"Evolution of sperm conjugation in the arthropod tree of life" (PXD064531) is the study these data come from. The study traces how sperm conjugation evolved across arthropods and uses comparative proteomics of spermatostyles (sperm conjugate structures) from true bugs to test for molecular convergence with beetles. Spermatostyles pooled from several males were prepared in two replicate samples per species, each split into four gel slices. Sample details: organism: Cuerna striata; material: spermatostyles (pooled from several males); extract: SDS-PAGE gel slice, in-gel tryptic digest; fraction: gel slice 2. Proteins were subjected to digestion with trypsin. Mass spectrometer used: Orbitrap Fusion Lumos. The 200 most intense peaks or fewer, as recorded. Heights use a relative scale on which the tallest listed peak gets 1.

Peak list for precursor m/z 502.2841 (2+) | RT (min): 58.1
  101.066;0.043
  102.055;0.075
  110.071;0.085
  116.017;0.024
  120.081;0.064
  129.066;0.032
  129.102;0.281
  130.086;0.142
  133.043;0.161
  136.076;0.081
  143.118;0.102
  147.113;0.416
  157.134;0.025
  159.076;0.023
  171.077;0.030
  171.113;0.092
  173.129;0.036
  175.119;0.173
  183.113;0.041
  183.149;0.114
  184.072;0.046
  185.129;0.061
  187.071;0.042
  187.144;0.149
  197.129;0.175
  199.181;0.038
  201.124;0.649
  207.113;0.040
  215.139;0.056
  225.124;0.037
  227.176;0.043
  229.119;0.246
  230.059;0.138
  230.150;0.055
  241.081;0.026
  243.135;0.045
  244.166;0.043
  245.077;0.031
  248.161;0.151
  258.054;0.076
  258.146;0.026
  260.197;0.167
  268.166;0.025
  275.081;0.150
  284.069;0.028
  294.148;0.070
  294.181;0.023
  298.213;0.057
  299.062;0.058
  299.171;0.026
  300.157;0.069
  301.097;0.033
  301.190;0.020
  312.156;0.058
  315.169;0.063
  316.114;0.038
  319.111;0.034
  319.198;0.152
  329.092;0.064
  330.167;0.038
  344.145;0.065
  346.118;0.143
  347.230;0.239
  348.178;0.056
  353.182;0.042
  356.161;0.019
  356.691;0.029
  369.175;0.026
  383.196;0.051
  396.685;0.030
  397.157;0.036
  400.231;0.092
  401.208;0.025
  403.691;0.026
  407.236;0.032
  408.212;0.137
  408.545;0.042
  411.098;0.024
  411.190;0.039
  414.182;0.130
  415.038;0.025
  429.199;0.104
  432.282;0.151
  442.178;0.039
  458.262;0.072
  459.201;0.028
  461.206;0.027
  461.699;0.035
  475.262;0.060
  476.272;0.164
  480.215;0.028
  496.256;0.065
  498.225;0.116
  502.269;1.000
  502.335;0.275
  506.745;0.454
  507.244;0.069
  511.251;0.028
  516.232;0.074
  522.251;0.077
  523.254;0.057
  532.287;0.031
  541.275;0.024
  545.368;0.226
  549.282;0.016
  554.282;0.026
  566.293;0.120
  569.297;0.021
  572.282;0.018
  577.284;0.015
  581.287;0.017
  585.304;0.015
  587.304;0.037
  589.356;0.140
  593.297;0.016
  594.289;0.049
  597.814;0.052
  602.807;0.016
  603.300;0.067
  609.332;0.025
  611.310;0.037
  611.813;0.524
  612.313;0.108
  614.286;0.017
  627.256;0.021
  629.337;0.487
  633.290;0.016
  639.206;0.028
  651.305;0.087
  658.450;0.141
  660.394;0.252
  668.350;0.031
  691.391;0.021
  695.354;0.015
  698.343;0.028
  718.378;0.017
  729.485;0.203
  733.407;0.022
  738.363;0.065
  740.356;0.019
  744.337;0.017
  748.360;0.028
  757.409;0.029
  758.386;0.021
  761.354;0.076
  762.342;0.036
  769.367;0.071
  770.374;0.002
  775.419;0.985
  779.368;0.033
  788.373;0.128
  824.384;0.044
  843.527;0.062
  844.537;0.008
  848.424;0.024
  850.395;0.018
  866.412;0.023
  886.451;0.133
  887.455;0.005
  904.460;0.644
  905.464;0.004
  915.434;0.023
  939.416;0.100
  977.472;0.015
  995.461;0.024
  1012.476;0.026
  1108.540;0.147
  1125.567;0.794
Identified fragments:
- y1+ +K, 147.11
- y2+ +T, 248.16
- y3+ +A, 319.20
- y4+ +L, 432.28
- y5+ +I, 545.37
- y6+ +L, 658.45
- y7+ +A, 729.49
- y8+ +N, 843.53
- b2+ +C(cam)N, 275.08
- b3+ +A, 346.12
- b4+ +L, 459.20
- b5+ +I, 572.28
- y1-H2O+, 129.10
- y1-NH3+, 130.09
- y2-H2O+, 230.15
- y3-H2O+, 301.19
- b2-NH3+, 258.05
- b3-NH3+, 329.09
- b4-NH3+, 442.18
- b6-NH3+, 668.35
- a1+, 133.04
- y8+ isotope, 844.54
Best hit: C(cam)NALILATK, almost certain
Modified residues: carbamidomethylation on C1; Precursor error: +0.4 ppm; Cleavages seen: 8 of 8; Precursor neutral mass: 1002.554 Da